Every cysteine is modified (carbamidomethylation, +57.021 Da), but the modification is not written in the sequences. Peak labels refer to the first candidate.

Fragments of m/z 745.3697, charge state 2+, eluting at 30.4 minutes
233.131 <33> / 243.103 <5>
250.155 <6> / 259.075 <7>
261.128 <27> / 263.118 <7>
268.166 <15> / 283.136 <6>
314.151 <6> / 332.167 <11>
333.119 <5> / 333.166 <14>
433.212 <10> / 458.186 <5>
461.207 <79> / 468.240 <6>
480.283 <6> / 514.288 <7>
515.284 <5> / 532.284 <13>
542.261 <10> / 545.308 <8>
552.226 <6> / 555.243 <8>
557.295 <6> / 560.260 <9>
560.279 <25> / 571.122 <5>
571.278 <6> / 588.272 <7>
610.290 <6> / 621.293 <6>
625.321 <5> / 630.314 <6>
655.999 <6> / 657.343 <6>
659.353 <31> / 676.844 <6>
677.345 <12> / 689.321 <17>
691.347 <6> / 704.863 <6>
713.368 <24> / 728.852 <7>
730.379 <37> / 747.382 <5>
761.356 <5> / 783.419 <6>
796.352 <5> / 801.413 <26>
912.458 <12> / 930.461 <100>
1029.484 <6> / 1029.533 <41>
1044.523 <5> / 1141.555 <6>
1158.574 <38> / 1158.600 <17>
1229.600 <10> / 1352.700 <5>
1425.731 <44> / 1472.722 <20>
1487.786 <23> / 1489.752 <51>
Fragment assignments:
  545.308 y5
  659.353 y6
  730.379 y7
  801.413 y8
  930.461 y9
  1029.533 y10
  1158.574 y11
  1229.600 y12
  261.128 b2
  332.167 b3
  461.207 b4
  560.279 b5
  689.321 b6
  713.368 y7-NH3
  783.419 y8-H2O
  912.458 y9-H2O
  1141.555 y11-NH3
  571.278 y11-NH3²⁺
  268.166 b3-CH4SO
  314.151 b3-H2O
  542.261 b5-H2O
  625.321 b6-CH4SO
  233.131 a2
  433.212 a4
  532.284 a5
Peptide: M[+15.9949]LAEVEAANADLAR - firm, 99%
Mods: oxidation on M1
Precursor error: +0.4 ppm
Intensity explained: 62%
Backbone bonds with an ion: 8 of 13
From protein: Uncharacterized protein (CCNA_03497, A0A0H3CF35)
Residues: 10-23
Taxon: Caulobacter vibrioides
Neutral mass: 1488.725 Da

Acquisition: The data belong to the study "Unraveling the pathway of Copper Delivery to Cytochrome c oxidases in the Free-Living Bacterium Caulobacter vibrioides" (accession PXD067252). Organism: Caulobacter vibrioides NA1000. The sample: strain: NA1000; material: whole cells. Peptides were generated by digestion with trypsin. These spectra were measured on timsTOF Pro.